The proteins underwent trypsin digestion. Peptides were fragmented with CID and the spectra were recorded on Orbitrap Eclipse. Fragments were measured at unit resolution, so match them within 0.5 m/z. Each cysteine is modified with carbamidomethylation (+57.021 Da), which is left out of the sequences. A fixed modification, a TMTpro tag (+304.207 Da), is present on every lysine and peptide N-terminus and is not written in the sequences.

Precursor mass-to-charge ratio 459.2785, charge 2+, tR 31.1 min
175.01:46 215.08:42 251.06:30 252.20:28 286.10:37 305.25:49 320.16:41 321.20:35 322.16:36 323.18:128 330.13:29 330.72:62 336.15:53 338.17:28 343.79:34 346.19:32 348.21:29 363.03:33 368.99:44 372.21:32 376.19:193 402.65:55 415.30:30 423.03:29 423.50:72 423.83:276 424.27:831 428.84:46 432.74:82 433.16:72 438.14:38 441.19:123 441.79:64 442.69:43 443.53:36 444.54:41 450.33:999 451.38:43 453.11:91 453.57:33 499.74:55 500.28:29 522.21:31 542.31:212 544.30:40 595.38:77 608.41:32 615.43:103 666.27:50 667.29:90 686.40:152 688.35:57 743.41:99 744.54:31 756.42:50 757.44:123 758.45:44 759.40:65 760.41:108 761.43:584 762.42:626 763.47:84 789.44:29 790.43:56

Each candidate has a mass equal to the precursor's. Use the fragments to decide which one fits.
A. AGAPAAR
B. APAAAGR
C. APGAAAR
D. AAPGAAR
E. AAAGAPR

Choice B, APAAAGR. Per candidate, the matched b and y ions number 5 for A, 7 for B, 4 for C, 5 for D and 4 for E.

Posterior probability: 0.90
Labelled peaks: y1 at 175.01 | y2-NH3 at 215.08 | y3-NH3 at 286.10 | a1 at 348.21 | b1 at 376.19 | p-H2O++ at 450.33 | y6 at 542.31 | b3 at 544.30 | b4 at 615.43 | b5 at 686.40 | b6 at 743.41 | b6 M+1 at 744.54